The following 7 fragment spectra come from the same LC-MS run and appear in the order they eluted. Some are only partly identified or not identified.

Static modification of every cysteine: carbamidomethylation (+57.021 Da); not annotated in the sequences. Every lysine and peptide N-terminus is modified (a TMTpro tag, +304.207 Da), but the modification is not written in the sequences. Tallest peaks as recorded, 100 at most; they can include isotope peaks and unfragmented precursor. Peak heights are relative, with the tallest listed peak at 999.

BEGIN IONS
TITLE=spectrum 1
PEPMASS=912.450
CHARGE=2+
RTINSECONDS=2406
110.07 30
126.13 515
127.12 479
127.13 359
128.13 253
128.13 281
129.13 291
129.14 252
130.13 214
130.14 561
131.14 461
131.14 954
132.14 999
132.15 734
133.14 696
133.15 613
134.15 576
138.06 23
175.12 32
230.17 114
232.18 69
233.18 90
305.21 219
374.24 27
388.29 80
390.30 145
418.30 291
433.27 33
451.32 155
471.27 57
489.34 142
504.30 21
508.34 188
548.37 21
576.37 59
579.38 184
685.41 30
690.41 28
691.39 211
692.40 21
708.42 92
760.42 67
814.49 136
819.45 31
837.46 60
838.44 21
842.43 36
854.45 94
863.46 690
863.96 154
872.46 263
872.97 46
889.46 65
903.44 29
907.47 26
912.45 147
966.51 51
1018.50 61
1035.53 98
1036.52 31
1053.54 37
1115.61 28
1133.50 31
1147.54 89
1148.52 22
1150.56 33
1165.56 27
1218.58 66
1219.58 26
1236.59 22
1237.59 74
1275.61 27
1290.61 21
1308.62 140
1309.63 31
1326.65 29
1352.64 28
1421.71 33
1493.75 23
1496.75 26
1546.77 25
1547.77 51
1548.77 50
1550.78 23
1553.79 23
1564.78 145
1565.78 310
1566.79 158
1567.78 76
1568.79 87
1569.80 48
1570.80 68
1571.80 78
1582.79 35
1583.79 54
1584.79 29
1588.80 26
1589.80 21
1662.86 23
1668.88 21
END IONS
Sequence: IASDS(+79.97)EEEAGK
ID confidence: 99%
Molecular formula: C61[13C]14H125N14[15N]4O31P
Fragment assignments:
- reporter, 132.14
- reporter, 131.14
- reporter, 132.15
- reporter, 133.14
- precursor-H3PO4++, 863.46
- reporter, 133.15
- reporter, 134.15
- reporter, 130.14
- reporter, 126.13
- reporter, 127.12
- reporter, 131.14
- reporter, 127.13
- b1, 418.30
- reporter, 129.13
- reporter, 128.13
- reporter, 128.13
- reporter, 129.14
- tag ion, 305.21
- reporter, 130.13
- b4, 691.39
- y2, 508.34
- y3, 579.38
- y1, 451.32
- precursor-H3PO4++ isotope, 863.96
- precursor++, 912.45
- a1, 390.30
- b2, 489.34
- y10-H3PO4, 1308.62
- y7-H3PO4, 1035.53
- y4, 708.42
- b8-H3PO4, 1147.54
- y9-H3PO4, 1237.59
- b5-H3PO4, 760.42
- b9-H3PO4, 1218.58
- b6-H3PO4, 889.46
- b7-H3PO4, 1018.50
- y5, 837.46
- b3, 576.37
- y6, 966.51
- y8-H3PO4, 1150.56
- y5-H2O, 819.45
- y10-H3PO4 isotope, 1309.63
- y7, 1133.50
- y4-H2O, 690.41
- b10-H3PO4, 1275.61
- b9-H3PO4 isotope, 1219.58
- b4 isotope, 692.40
- a3, 548.37

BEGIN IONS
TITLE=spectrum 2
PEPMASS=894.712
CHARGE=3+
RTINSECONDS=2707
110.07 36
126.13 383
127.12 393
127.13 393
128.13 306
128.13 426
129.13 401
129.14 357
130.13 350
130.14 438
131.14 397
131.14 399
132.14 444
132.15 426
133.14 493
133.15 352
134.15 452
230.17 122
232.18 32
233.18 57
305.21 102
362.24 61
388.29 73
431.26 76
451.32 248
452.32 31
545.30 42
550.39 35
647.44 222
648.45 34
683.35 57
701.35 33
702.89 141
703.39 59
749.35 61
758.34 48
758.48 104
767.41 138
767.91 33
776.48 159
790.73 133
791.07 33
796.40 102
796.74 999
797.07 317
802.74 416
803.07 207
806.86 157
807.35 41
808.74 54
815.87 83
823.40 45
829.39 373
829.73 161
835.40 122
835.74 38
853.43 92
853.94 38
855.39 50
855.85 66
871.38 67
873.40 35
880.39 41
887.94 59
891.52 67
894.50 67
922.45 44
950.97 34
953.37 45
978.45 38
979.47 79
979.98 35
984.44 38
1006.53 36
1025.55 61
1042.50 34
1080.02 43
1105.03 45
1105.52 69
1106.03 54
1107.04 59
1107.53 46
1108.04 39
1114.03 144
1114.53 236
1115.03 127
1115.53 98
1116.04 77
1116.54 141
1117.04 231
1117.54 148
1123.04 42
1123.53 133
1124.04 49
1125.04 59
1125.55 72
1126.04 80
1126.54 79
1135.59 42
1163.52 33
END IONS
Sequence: GS(+79.97)GGS(+79.97)S(+79.97)GDELREDDEPVK
ID confidence: 98%
Molecular formula: C88[13C]14H169N24[15N]4O49P3
Fragment assignments:
- reporter, 133.14
- reporter, 134.15
- reporter, 132.14
- reporter, 130.14
- reporter, 132.15
- reporter, 128.13
- reporter, 129.13
- reporter, 131.14
- reporter, 131.14
- reporter, 127.12
- reporter, 127.13
- reporter, 126.13
- reporter, 129.14
- reporter, 133.15
- reporter, 130.13
- reporter, 128.13
- y1, 451.32
- y3, 647.44
- y4, 776.48
- y9++, 702.89
- y10++, 767.41
- y4-H2O, 758.48
- tag ion, 305.21
- y12++, 853.43
- b2-H3PO4, 431.26
- y5, 891.52
- b1, 362.24
- y9++ isotope, 703.39
- y13-H3PO4++, 887.94
- y7, 1135.59
- b4-H3PO4, 545.30
- y12++ isotope, 853.94
- y6, 1006.53
- y2, 550.39
- y3 isotope, 648.45
- y10++ isotope, 767.91
- y1 isotope, 452.32

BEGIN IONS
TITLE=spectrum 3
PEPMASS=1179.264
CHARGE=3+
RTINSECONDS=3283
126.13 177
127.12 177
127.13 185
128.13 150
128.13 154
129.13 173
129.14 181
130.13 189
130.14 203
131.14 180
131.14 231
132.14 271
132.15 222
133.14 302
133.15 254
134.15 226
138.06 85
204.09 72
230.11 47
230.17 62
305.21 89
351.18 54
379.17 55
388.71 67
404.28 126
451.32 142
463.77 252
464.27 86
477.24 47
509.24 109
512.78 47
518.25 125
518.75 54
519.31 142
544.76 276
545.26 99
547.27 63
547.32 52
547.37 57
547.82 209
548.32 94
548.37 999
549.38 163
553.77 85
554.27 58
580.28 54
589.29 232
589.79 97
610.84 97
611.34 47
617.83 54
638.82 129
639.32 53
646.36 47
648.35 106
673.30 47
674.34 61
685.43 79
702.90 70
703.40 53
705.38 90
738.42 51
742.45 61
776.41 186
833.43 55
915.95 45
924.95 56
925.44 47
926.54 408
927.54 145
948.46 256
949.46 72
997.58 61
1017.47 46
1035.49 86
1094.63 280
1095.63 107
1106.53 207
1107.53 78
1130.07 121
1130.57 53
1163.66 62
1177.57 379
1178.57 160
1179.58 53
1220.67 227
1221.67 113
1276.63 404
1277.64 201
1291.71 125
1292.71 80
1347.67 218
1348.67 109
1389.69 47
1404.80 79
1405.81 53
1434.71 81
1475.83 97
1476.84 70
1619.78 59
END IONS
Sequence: VDEGAGDSAAVASGGAQTLALAGS(+79.97)PAPSGHPK via the M+1 peak
ID confidence: 99%
Molecular formula: C135[13C]14H243N38[15N]4O54P
Fragment assignments:
- y2, 548.37
- y6, 926.54
- b11, 1276.63
- b10, 1177.57
- reporter, 133.14
- y8, 1094.63
- reporter, 132.14
- b7, 948.46
- reporter, 133.15
- y6++, 463.77
- reporter, 131.14
- y10-H3PO4, 1220.67
- reporter, 134.15
- reporter, 132.15
- b12, 1347.67
- y8++, 547.82
- b9, 1106.53
- reporter, 130.14
- b11 isotope, 1277.64
- reporter, 130.13
- b5, 776.41
- reporter, 127.13
- reporter, 129.14
- reporter, 131.14
- reporter, 126.13
- reporter, 127.12
- reporter, 129.13
- y2 isotope, 549.38
- b10 isotope, 1178.57
- reporter, 128.13
- reporter, 128.13
- y6 isotope, 927.54
- b2, 519.31
- y1, 451.32
- b1, 404.28
- y11-H3PO4, 1291.71
- y21++, 1130.07
- y10-H3PO4 isotope, 1221.67
- b12 isotope, 1348.67
- y8 isotope, 1095.63
- b3, 648.35
- y13-H3PO4, 1475.83
- y10-H3PO4++, 610.84
- y8++ isotope, 548.32
- b4, 705.38
- tag ion, 305.21
- y6++ isotope, 464.27
- b8, 1035.49
- b13, 1434.71
- y11-H3PO4 isotope, 1292.71
- y3, 685.43
- y12-H3PO4, 1404.80
- b9 isotope, 1107.53
- b7 isotope, 949.46
- y12-H3PO4++, 702.90
- y13-H3PO4 isotope, 1476.84
- y9-H3PO4, 1163.66
- y4, 742.45
- y7, 997.58
- b16, 1619.78
- internal PSGH, 379.17
- b6, 833.43
- y12-H3PO4++ isotope, 703.40
- y12-H3PO4 isotope, 1405.81
- y21++ isotope, 1130.57
- y13-H3PO4++, 738.42
- internal QT, 230.11
- y11, 1389.69
- y11-H3PO4++, 646.36
- y10-H3PO4++ isotope, 611.34
- b8-H2O, 1017.47

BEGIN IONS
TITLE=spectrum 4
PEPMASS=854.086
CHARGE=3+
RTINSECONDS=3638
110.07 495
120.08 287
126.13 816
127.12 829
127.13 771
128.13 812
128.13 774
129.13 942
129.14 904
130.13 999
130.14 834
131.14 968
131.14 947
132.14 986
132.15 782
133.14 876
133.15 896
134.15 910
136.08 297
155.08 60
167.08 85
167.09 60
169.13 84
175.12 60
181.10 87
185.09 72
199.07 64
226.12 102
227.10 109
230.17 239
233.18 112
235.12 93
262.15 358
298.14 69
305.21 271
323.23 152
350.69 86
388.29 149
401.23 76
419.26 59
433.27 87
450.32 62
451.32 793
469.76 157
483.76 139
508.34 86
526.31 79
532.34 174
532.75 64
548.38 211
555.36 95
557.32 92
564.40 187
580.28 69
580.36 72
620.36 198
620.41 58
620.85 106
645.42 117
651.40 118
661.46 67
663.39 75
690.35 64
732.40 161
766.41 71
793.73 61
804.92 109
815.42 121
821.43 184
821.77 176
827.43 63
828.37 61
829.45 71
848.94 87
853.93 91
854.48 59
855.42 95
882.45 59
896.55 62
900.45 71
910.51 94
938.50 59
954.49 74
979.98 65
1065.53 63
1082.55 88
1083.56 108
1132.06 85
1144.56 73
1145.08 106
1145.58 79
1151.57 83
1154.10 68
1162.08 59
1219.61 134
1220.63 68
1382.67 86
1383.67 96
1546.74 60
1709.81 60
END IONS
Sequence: GGLMS(+79.97)PHLYHQVYLTTDSR via the M+1 peak
ID confidence: 99%
Molecular formula: C104[13C]7H173N28[15N]2O35PS
Fragment assignments:
- reporter, 130.13
- reporter, 132.14
- reporter, 131.14
- reporter, 131.14
- reporter, 129.13
- reporter, 134.15
- reporter, 129.14
- reporter, 133.15
- reporter, 133.14
- reporter, 130.14
- reporter, 127.12
- reporter, 126.13
- reporter, 128.13
- reporter, 132.15
- reporter, 128.13
- reporter, 127.13
- imm(H), 110.07
- y2, 262.15
- imm(Y), 136.08
- tag ion, 305.21
- b3, 532.34
- b5-H3PO4, 732.40
- b7-H3PO4++, 483.76
- y10, 1219.61
- y9 isotope, 1083.56
- y11 isotope, 1383.67
- y9, 1082.55
- y11, 1382.67
- b4, 663.39
- y8, 954.49
- b6-H3PO4, 829.45
- y10 isotope, 1220.63
- b7++, 532.75
- y9-NH3, 1065.53
- y1, 175.12
- b2, 419.26

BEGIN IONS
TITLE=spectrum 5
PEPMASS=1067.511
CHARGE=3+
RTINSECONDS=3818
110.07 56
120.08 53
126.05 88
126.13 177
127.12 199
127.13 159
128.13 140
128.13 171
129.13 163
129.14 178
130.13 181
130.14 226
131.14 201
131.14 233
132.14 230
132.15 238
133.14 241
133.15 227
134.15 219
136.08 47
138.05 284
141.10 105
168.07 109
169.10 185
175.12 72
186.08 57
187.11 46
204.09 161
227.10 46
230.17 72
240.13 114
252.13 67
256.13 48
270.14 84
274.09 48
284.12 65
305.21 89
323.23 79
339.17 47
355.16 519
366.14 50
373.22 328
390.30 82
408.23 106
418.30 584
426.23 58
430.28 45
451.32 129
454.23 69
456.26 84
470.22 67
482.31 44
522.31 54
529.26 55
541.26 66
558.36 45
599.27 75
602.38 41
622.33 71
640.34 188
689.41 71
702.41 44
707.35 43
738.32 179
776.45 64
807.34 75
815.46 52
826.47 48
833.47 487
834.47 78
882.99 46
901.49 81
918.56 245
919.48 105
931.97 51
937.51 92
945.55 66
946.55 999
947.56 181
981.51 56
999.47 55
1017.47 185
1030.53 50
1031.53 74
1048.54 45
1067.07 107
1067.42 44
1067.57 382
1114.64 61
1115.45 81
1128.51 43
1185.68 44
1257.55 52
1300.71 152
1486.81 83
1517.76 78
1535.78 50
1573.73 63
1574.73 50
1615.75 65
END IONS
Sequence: LPSSSGLPAADVSPATAEEPLS(+79.97)PST(+79.97)PTR via the M+1 peak
ID confidence: 95%
Molecular formula: C125[13C]7H218N32[15N]2O53P2
Fragment assignments:
- b7, 946.55
- b1, 418.30
- internal PAAD, 355.16
- b6, 833.47
- y3, 373.22
- a7, 918.56
- reporter, 133.14
- reporter, 132.15
- reporter, 131.14
- reporter, 132.14
- reporter, 133.15
- reporter, 130.14
- reporter, 134.15
- reporter, 131.14
- reporter, 127.12
- y6-H3PO4, 640.34
- y9-H3PO4, 1017.47
- internal PA, 169.10
- reporter, 130.13
- b7 isotope, 947.56
- y6, 738.32
- reporter, 129.14
- reporter, 126.13
- reporter, 128.13
- reporter, 129.13
- reporter, 127.13
- b11, 1300.71
- reporter, 128.13
- internal PAA, 240.13
- internal PA-CO, 141.10
- tag ion, 305.21
- y4-H3PO4, 456.26
- internal PAT, 270.14
- b13, 1486.81
- a1, 390.30
- y9, 1115.45
- b6 isotope, 834.47
- internal PATAEE, 599.27
- y7-H3PO4, 807.34
- y1, 175.12
- b4, 689.41
- internal PAADV, 454.23
- internal PATAE, 470.22
- internal PAT-H2O, 252.13
- internal PAADVS, 541.26
- y15-H3PO4, 1615.75
- b5, 776.45
- b9, 1114.64
- internal PSSSGL, 529.26
- b6-H2O, 815.46
- internal SPA, 256.13
- internal EP, 227.10
- internal VS, 187.11
- b10, 1185.68
- b3, 602.38

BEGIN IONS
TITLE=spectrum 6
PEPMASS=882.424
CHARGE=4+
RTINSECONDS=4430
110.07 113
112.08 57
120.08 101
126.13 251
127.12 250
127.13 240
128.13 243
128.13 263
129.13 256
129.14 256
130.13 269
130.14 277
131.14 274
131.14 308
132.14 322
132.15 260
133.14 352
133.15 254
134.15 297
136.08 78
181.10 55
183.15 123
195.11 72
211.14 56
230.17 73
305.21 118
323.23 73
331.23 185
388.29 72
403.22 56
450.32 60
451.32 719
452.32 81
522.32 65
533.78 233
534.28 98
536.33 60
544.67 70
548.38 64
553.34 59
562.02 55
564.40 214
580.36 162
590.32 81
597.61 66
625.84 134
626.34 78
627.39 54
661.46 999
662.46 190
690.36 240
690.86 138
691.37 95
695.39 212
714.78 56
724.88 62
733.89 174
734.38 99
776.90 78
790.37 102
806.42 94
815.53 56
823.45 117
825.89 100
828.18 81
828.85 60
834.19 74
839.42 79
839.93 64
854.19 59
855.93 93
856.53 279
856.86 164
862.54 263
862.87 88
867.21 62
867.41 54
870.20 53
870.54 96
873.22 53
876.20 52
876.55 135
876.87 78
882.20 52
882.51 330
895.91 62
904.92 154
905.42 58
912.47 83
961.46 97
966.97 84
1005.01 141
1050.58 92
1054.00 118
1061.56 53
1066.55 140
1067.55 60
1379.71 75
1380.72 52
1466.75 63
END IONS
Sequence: RDDFLDLAESPNAS(+79.97)DTECSDEIPLK via the M+1 peak
ID confidence: 75%
Other contenders: RDDFLDLAESPNASDTECS(+79.97)DEIPLK via the M+1 peak (confidence 10%); RDDFLDLAESPNASDT(+79.97)ECSDEIPLK via the M+1 peak (confidence 5%); RDDFLDLAES(+79.97)PNASDTECSDEIPLK via the M+1 peak (confidence 5%)
Positional isomers that this scan does not fully resolve.
Fragment assignments for the first candidate:
- y3, 661.46
- y1, 451.32
- reporter, 133.14
- reporter, 132.14
- reporter, 131.14
- reporter, 134.15
- reporter, 130.14
- reporter, 131.14
- reporter, 130.13
- reporter, 128.13
- reporter, 132.15
- reporter, 129.13
- reporter, 129.14
- reporter, 133.15
- reporter, 126.13
- reporter, 127.12
- reporter, 128.13
- b9++, 690.36
- reporter, 127.13
- b6++, 533.78
- y2, 564.40
- y3 isotope, 662.46
- y3++, 331.23
- b6, 1066.55
- b9++ isotope, 690.86
- b8++, 625.84
- tag ion, 305.21
- imm(F), 120.08
- b6++ isotope, 534.28
- b9++ 2nd isotope, 691.37
- b15-H3PO4++, 966.97
- b7++, 590.32
- y1 isotope, 452.32
- b12++, 839.42
- b8++ isotope, 626.34
- b9, 1379.71
- b12++ isotope, 839.93
- b10, 1466.75
- b10-H2O++, 724.88
- b6 isotope, 1067.55
- b9 isotope, 1380.72

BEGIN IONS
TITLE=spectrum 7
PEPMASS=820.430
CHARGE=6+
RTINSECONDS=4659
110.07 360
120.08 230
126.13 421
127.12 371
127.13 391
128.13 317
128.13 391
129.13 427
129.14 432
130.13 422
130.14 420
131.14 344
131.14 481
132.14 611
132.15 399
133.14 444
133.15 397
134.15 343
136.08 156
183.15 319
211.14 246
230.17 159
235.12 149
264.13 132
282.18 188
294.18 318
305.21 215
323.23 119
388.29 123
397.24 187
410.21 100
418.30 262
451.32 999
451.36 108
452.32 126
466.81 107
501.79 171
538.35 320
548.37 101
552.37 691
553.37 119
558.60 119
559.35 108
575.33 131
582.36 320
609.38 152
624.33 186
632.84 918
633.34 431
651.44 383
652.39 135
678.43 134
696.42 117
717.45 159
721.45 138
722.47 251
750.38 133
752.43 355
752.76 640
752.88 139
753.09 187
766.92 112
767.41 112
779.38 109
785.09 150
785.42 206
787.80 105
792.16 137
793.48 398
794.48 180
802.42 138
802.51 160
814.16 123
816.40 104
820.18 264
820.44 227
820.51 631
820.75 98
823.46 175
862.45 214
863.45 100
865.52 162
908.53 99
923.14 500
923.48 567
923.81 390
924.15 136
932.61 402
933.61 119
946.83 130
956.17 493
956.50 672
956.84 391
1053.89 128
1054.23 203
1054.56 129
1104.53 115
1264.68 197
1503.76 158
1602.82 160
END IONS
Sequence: LVPNHHFDPHLEAS(+79.97)ALRDN(+0.98)LGEVPLTPTEEASLPLAVTK
ID confidence: 30%
Other contenders: LVPNHHFDPHLEASALRDNLGEVPLT(+79.97)PTEEASLPLAVTK via the M+1 peak (confidence 25%); LVPNHHFDPHLEASALRDNLGEVPLTPTEEAS(+79.97)LPLAVTK via the M+1 peak (confidence 15%); LVPNHHFDPHLEAS(+79.97)ALRDNLGEVPLTPTEEASLPLAVTK via the M+1 peak (confidence 15%)
Fragment assignments for the first candidate:
- y1, 451.32
- b8++, 632.84
- y2, 552.37
- reporter, 132.14
- reporter, 131.14
- reporter, 133.14
- reporter, 129.14
- b8++ isotope, 633.34
- reporter, 129.13
- reporter, 130.13
- reporter, 126.13
- reporter, 130.14
- y6, 932.61
- reporter, 132.15
- reporter, 133.15
- reporter, 128.13
- reporter, 127.13
- y3, 651.44
- reporter, 127.12
- imm(H), 110.07
- reporter, 131.14
- reporter, 134.15
- reporter, 128.13
- b1, 418.30
- y4, 722.47
- imm(F), 120.08
- precursor^6, 820.44
- tag ion, 305.21
- b12-NH3++, 862.45
- b8, 1264.68
- internal PLA, 282.18
- b8-NH3++, 624.33
- b6++, 501.79
- b5, 865.52
- b7++, 575.33
- y1 isotope, 452.32
- y6 isotope, 933.61
- y2 isotope, 553.37
- y6++, 466.81

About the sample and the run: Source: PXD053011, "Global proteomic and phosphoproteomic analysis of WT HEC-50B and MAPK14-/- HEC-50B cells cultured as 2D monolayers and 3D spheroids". The sample under study is from Homo sapiens. The sample: strain: HEC-50B; material: cells; time: 12 days culture; extract: phosphopeptides (Fe-NTA enrichment); mixed conditions: wild type and MAPK14 knockout, 2D monolayer and 3D spheroid; fraction: 1. The protein sample was treated with trypsin for digestion. Acquisition: HCD on Orbitrap Exploris 480.